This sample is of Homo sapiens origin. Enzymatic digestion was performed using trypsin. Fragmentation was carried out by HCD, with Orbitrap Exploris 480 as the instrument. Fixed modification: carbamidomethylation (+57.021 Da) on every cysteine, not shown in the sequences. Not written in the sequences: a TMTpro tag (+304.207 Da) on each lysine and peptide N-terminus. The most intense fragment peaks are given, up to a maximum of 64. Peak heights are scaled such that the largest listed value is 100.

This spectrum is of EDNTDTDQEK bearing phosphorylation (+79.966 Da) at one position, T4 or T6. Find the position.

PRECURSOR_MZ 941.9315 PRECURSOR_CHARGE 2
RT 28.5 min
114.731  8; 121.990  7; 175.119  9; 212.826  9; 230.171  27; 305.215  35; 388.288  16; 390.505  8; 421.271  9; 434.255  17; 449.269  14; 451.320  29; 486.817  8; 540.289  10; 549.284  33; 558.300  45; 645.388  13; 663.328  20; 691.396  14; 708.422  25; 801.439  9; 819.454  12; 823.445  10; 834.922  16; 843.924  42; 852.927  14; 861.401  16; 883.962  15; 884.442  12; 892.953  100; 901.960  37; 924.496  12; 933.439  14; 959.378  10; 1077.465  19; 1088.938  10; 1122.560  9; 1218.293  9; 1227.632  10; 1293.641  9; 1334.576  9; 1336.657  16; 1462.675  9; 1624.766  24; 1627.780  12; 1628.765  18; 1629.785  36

It sits on T4: EDNT(ph)DTDQEK. Compatible with y_5 at 924.496 and b_5 at 959.378: T4. Not compatible: T6.

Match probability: 98%
Interpreted peaks:
451.32 → y_1
708.42 → y_3
823.45 → y_4
924.50 → y_5
1334.58 → y_8
434.26 → b_1
549.28 → b_2
663.33 → b_3
959.38 → b_5
691.40 → y_3-NH3
1122.56 → y_7-H3PO4
861.40 → b_5-H3PO4
1077.47 → b_7-H3PO4
892.95 → parent-H3PO4++
305.22 → whole tag